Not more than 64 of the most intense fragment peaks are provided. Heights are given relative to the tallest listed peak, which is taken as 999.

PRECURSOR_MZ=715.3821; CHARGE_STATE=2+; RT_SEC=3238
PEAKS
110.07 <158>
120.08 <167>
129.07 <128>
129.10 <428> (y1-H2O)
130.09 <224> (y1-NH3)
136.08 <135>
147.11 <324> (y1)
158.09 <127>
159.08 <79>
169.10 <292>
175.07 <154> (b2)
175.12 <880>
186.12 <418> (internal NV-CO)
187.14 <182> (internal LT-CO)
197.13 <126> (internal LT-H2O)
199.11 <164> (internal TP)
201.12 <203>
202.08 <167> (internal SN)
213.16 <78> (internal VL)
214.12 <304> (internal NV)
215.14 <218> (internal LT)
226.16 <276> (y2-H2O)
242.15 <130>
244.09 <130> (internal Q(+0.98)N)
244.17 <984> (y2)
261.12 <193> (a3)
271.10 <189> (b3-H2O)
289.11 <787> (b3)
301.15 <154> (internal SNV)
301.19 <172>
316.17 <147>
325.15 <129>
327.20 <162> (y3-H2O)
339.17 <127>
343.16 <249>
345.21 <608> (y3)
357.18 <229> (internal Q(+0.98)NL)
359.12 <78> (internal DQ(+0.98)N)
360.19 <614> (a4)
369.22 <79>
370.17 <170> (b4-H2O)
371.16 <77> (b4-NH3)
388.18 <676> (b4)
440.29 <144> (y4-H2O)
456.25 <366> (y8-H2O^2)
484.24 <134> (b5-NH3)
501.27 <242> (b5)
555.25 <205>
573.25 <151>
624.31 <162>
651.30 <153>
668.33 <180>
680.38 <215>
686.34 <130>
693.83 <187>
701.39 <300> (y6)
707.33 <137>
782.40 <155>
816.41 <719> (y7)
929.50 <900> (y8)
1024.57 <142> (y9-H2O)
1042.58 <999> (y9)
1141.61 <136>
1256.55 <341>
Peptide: SSNVLLDQ(+0.98)NLTPK
Match probability: 0.60
Not ruled out: SSNVLLDQN(+0.98)LTPK - 0.35
Protein: Interleukin-1 receptor-associated kinase-like 2 (IRAK2, O43187) | Protein positions: 338-350 | Precursor neutral mass: 1428.750 Da

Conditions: Sample source (organism): Homo sapiens. Digestion was done with trypsin. Dissociation method: HCD.